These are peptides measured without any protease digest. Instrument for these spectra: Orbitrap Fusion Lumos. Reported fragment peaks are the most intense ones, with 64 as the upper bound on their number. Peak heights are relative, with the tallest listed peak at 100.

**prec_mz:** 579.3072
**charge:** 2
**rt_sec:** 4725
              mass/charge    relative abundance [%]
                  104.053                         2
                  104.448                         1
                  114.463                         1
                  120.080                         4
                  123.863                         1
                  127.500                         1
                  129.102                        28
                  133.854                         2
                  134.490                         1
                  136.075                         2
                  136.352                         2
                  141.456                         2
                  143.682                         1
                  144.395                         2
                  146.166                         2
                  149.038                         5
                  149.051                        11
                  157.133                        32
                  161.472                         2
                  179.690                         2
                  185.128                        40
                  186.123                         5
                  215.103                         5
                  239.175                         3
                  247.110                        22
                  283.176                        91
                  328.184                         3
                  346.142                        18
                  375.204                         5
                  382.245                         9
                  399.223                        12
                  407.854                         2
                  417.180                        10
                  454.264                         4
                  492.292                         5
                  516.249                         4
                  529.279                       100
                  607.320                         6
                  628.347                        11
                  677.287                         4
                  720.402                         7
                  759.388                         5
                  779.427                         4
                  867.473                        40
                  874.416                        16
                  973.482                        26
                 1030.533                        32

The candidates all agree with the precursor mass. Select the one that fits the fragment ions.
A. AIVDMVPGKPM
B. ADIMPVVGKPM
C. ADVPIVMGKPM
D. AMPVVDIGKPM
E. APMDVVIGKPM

A. The b and y ion matches total 9 for A, 2 for B, 2 for C, 2 for D and 2 for E.

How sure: 99%
Fragment annotation: 104.053 = immonium M | 157.133 = a2 | 185.128 = b2 | 186.123 = int GK | 215.103 = int VD | 247.110 = y2 | 283.176 = int PGK | 328.184 = int IVD | 346.142 = int VDM | 375.204 = y3 | 382.245 = int VPGK | 399.223 = b4 | 529.279 = y5 | 628.347 = y6 | 759.388 = y7 | 874.416 = y8 | 973.482 = y9